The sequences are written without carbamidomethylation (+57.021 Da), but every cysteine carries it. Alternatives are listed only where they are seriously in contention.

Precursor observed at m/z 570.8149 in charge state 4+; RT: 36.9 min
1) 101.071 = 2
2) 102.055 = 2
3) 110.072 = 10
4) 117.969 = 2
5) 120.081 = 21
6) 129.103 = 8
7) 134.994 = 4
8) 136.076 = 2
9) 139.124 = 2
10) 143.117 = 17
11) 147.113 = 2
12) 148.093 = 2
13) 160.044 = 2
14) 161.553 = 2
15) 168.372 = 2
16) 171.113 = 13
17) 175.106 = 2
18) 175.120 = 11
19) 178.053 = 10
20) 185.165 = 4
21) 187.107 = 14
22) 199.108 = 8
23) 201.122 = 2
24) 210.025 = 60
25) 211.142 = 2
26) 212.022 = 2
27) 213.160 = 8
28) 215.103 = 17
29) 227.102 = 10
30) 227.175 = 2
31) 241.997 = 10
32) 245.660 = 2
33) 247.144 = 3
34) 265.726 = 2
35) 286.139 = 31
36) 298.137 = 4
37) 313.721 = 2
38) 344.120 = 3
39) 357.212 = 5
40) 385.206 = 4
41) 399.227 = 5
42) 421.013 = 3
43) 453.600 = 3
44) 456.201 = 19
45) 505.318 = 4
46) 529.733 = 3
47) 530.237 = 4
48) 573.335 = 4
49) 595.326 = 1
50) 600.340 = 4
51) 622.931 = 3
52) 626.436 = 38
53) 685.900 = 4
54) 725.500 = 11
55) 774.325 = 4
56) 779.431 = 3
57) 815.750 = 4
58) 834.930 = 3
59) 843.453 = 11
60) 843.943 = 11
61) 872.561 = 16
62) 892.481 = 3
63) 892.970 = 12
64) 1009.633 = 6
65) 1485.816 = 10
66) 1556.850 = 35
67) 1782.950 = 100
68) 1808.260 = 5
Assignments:
175.120: y1 +R
626.436: y5
313.721: y5++
725.500: y6 +V
872.561: y7 +F
1009.633: y8 +H
505.318: y8++
685.900: y11++ +FVD
1485.816: y12 +D
1556.850: y13 +A
843.453: y14++ +E
1782.950: y15 +P
171.113: b2 +VA
286.139: b3 +D
385.206: b4 +V
834.930: y14-NH3++
143.117: a2
357.212: a4
185.165: int. VL-CO
187.107: int. DV-CO
199.108: int. PE-CO
211.142: int. LP
213.160: int. VL
215.103: int. DV
227.102: int. PE
227.175: int. LI
247.144: int. FV
298.137: int. PEA
102.055: imm E
110.072: imm H
120.081: imm F
Proposed sequence: VADVLPEADFVDHFVPLIKR (prob. 99%)
Modified residues: none
Calculated mass: 2279.2314 Da
Mass error: -0.4 ppm
Protein: HEAT repeat containing protein (ACA1_074180, L8HMM8)
Location: 111-130

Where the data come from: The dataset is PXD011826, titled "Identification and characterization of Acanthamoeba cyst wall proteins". Derived from Acanthamoeba castellanii str. Neff. The sample: strain: Neff; material: purified mature cyst walls. For digestion, trypsin was used.